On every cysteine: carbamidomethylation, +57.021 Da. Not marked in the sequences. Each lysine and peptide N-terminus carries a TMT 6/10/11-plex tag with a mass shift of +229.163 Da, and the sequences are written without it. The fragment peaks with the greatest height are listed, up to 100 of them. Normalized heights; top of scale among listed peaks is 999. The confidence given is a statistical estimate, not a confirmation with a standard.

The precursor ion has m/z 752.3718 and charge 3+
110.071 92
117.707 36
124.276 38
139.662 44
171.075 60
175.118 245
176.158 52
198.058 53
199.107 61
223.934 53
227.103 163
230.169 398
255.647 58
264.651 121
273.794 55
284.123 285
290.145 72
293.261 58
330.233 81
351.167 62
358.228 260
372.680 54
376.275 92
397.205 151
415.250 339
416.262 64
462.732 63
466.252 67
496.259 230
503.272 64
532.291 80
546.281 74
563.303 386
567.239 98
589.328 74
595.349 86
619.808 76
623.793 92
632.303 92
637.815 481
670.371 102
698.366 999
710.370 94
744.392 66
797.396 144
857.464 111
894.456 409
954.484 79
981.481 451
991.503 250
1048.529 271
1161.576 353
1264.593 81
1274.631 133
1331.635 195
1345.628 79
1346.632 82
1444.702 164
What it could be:
* QGP(+15.99)P(+15.99)GP(+15.99)P(+15.99)GP(+15.99)P(+15.99)GPPSFPGPHR (leaning)
Measured neutral mass: 2254.094 Da
Interpreted peaks: 175.118 -> y1 | 466.252 -> y4 | 563.303 -> y5 | 710.370 -> y6 | 797.396 -> y7 | 894.456 -> y8 | 991.503 -> y9 | 496.259 -> y9²⁺ | 1048.529 -> y10 | 1161.576 -> y11 | 1274.631 -> y12 | 637.815 -> y12²⁺ | 1331.635 -> y13 | 1444.702 -> y14 | 358.228 -> b1 | 415.250 -> b2 | 698.366 -> b5 | 981.481 -> b8 | 1264.593 -> b11 | 546.281 -> y5-NH3 | 330.233 -> a1 | 670.371 -> a5 | 171.075 -> internal GP(+15.99) | 199.107 -> internal P(+15.99)P(+15.99)-CO | 227.103 -> internal P(+15.99)P(+15.99) | 284.123 -> internal GP(+15.99)P(+15.99) | 567.239 -> internal P(+15.99)P(+15.99)GP(+15.99)P(+15.99)G | 110.071 -> imm H | 230.169 -> cleaved tag

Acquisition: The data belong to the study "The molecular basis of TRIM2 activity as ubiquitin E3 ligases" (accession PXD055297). The study covers Homo sapiens and Mus musculus. Conditions of this sample: method: TMT isobaric labelling, high pH reversed-phase fractionation, nanoLC-MS/MS DDA; fraction: fraction 7. Enzyme: trypsin. Spectra were acquired by HCD fragmentation.